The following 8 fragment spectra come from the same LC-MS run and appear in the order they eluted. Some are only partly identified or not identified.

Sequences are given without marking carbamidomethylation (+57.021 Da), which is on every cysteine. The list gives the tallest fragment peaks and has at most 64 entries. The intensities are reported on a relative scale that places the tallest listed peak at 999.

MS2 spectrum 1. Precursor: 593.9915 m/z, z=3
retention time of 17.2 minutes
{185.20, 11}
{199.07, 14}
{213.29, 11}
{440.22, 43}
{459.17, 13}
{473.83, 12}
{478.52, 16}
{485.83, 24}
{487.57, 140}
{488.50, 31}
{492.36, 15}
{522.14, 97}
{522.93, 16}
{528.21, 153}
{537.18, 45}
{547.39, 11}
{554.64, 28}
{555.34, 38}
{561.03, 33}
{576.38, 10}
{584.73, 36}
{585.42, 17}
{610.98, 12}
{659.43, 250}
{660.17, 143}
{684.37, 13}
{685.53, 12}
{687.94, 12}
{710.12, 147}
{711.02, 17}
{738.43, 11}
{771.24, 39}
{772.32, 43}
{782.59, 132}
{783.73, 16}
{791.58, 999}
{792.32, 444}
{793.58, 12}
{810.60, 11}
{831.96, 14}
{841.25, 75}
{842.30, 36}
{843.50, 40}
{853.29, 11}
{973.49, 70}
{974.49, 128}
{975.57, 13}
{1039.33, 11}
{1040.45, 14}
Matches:
#1 VVYTPLHGSGNQPVRR [0.90]
Modifications: none
Calculated monoisotopic mass: 1778.9540 Da
Fragment assignments: 440.22 y12(3+), 485.83 y9(2+), 522.14 y14-H2O(3+), 528.21 y14(3+), 561.03 y15(3+), 659.43 y12(2+), 710.12 y13(2+), 782.59 y14-H2O(2+) or a7, 791.58 y14(2+), 792.32 b7-H2O, 841.25 y15(2+)

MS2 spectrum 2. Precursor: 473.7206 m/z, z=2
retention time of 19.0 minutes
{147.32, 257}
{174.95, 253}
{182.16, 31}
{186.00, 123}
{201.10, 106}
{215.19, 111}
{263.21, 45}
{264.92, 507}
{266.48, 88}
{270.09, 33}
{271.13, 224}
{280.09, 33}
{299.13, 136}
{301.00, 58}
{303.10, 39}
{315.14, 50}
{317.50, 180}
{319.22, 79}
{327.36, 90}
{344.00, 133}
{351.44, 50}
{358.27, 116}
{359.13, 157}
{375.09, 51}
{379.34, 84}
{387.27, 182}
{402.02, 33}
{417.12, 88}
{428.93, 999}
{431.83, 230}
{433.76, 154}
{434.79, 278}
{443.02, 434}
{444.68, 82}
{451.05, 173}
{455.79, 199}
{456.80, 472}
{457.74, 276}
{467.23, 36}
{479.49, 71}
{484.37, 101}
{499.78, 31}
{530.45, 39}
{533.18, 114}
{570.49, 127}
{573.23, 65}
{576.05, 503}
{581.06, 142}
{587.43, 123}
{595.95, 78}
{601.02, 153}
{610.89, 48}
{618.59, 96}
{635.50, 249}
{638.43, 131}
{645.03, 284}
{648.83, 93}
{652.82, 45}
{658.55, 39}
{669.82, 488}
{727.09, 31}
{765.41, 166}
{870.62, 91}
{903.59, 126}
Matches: not identified

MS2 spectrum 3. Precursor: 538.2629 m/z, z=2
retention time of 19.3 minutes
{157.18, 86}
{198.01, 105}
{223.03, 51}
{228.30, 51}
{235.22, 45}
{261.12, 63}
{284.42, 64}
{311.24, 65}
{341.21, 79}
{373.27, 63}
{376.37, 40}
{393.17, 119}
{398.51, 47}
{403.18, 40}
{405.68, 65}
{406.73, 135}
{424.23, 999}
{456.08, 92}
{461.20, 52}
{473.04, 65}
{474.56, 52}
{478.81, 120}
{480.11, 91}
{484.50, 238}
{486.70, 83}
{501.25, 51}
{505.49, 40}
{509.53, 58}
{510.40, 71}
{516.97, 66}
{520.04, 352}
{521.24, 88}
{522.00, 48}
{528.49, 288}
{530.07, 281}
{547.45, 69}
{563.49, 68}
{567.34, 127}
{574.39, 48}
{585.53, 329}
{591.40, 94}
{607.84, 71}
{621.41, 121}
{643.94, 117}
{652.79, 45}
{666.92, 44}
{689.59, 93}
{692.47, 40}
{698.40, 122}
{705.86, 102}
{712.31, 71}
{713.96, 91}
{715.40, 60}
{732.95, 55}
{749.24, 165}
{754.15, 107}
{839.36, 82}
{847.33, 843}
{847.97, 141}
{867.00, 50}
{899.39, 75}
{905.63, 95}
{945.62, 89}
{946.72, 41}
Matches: no peptide assigned

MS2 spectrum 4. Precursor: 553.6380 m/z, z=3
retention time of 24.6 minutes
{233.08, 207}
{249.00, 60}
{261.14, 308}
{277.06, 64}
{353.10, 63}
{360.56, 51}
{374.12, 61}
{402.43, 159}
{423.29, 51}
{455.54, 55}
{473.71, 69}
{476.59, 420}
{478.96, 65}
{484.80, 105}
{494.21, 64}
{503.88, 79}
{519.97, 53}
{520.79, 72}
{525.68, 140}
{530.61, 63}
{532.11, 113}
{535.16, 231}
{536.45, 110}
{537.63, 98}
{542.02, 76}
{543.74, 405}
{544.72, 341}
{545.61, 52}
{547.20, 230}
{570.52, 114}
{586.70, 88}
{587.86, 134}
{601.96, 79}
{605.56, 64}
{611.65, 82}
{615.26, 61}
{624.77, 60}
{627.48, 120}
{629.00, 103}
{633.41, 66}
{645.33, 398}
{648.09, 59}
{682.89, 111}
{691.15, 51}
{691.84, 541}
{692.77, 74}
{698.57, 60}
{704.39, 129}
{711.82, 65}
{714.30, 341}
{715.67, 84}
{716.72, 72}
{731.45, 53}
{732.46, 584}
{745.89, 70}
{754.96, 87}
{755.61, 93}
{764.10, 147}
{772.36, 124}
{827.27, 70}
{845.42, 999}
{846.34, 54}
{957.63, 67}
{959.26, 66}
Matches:
#1 YLETIEPVPENVKK [0.80]
#2 something else [0.20]
Fragment assignments: 277.06 b2, 586.70 b10(2+), 627.48 y11(2+), 682.89 y12-H2O(2+), 691.84 y12(2+), 714.30 y6, 731.45 b6-H2O

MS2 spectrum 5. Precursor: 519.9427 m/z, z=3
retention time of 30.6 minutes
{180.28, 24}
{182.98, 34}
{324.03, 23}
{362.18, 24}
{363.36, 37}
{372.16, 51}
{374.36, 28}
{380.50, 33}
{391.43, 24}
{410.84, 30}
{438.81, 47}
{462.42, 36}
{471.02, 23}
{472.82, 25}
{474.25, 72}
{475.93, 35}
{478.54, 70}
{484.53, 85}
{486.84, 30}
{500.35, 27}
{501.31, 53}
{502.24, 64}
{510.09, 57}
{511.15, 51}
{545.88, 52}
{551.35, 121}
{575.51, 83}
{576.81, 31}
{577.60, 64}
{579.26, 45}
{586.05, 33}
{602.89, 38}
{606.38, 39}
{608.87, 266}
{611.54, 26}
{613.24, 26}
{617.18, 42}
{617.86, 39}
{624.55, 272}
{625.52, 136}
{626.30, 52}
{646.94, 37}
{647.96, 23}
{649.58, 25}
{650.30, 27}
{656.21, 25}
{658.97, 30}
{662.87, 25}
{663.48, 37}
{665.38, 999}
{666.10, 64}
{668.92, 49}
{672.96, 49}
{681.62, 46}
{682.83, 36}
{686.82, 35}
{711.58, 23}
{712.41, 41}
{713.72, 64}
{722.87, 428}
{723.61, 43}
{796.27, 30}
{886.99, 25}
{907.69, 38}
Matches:
#1 IDIDENVIEDVKR [0.90]
Modifications: none
Calculated monoisotopic mass: 1556.8046 Da
Fragment assignments: 551.35 y9(2+), 608.87 y10(2+), 665.38 y11(2+), 722.87 y12(2+)

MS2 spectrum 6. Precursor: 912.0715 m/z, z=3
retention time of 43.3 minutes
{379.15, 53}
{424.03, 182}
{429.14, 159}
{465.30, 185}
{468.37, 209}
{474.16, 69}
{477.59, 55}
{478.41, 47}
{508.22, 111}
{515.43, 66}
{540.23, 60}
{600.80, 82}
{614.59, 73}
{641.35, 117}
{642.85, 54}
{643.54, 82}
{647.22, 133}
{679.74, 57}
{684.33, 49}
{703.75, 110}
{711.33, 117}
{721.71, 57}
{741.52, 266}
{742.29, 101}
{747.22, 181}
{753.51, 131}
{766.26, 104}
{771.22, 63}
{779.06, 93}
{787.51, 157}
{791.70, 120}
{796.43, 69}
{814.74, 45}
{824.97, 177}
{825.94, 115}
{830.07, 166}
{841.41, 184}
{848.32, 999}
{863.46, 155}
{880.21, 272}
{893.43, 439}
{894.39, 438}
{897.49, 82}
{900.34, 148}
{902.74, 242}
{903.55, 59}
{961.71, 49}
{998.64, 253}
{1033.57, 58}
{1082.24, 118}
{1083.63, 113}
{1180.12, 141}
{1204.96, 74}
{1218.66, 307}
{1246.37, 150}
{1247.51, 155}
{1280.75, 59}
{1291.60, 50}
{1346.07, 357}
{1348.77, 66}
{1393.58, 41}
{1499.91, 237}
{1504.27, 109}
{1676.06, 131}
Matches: none found

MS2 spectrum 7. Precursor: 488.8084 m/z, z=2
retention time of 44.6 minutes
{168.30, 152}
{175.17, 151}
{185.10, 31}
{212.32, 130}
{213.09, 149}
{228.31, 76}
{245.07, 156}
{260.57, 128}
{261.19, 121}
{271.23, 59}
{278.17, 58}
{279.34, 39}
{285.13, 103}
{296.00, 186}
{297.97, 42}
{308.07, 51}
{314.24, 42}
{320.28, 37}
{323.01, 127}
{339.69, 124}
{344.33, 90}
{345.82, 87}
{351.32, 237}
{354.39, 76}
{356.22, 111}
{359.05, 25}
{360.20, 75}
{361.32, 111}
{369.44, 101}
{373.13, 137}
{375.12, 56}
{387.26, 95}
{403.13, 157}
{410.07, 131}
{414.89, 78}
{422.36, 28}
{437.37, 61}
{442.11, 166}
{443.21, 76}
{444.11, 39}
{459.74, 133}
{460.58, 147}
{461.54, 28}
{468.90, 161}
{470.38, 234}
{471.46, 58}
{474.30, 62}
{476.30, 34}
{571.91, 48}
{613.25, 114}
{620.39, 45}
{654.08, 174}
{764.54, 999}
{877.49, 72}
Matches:
#1 VLLDYLLK [0.30]
#2 something else [0.70]
Fragment assignments: 185.10 a2, 213.09 b2, 356.22 y3-NH3, 373.13 y3, 764.54 y6, 877.49 y7

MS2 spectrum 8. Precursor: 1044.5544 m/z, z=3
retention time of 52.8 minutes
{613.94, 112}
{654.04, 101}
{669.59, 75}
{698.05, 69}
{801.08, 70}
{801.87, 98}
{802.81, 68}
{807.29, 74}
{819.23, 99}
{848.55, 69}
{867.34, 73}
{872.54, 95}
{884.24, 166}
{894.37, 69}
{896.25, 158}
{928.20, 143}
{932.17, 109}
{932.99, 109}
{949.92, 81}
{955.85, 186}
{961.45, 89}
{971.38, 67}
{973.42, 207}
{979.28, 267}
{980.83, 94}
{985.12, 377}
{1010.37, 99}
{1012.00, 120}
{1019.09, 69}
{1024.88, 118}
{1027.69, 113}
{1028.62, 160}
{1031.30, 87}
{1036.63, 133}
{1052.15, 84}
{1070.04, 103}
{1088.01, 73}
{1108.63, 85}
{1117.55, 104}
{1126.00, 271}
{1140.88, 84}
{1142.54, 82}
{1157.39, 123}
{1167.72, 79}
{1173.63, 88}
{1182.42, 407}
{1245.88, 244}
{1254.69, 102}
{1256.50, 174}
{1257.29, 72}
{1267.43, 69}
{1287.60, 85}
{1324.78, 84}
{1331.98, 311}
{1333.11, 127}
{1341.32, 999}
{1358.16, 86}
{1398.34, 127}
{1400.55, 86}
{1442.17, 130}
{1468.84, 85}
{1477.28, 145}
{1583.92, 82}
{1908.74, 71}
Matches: unassigned

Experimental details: Species listed for the study: Acetobacterium wieringae and Anaerotignum neopropionicum DSM 3847. The proteins were cleaved with trypsin. Mass spectrometer LTQ Orbitrap, fragmentation CID. Expect fragment mass errors of up to 0.5 m/z.